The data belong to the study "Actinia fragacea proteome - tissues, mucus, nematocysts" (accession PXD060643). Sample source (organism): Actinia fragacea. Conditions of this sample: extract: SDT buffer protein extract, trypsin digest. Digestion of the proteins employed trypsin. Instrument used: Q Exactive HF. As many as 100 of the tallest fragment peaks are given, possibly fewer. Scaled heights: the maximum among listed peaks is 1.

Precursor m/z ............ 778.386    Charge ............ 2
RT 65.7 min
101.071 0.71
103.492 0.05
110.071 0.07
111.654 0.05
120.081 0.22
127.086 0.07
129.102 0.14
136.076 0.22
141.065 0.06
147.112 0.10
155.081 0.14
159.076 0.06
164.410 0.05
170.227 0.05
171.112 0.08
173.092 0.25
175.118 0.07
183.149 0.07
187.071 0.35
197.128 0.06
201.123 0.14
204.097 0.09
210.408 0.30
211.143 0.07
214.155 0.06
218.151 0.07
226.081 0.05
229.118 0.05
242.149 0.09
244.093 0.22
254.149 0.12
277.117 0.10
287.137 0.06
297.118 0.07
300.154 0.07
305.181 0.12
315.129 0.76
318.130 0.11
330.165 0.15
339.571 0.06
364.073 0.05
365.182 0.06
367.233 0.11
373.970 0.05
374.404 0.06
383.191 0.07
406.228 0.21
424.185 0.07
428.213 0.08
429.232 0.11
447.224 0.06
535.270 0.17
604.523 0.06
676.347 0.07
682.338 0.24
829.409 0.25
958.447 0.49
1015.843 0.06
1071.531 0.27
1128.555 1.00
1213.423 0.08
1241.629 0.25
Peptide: ADQLGLEFFETSAK
Probability correct: 0.99
Modifications: none
Calculated monoisotopic mass: 1554.7566 Da
Observed mass: 1554.757 Da
Termini: one end was not made by the enzyme
Order not fixed by the main ion series: A1-D2
Interpreted peaks:
101.071 → imm Q
120.081 → imm F
129.102 → y1-H2O
147.112 → y1
159.076 → a2
171.112 → internal LG
187.071 → b2
201.123 → y2-NH3
214.155 → internal QL-CO
218.151 → y2
242.149 → internal QL
244.093 → internal DQ
277.117 → internal EF
287.137 → a3
297.118 → b3-H2O
300.154 → internal GLE
305.181 → y3
315.129 → b3
318.130 → internal ETS
406.228 → y4
424.185 → internal EFF
428.213 → b4
447.224 → internal GLEF
535.270 → y5
676.347 → y12-H2O++
682.338 → y6
829.409 → y7
958.447 → y8
1071.531 → y9
1128.555 → y10
1241.629 → y11